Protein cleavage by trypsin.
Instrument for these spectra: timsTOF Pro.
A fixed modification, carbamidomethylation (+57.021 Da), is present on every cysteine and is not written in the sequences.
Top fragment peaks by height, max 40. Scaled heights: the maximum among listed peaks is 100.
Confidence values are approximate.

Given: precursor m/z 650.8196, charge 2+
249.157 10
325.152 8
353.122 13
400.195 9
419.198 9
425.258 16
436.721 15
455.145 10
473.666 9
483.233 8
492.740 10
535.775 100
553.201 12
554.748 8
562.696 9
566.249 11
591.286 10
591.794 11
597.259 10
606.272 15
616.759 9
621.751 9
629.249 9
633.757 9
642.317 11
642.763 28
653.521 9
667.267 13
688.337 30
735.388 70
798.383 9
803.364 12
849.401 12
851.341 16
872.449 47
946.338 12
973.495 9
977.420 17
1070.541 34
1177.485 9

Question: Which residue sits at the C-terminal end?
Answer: Residue: arginine (R).

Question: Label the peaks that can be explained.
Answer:
535.775  y8(2+)
735.388  y5
872.449  y6
1070.541  y8
425.258  y3
436.721  y6(2+)
566.249  b5
642.317  precursor-NH3(2+)
591.794  y9-NH3(2+)
591.286  y9-H2O(2+)
973.495  y7

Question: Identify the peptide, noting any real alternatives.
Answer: TEPTHYFIHR (confidence 99%)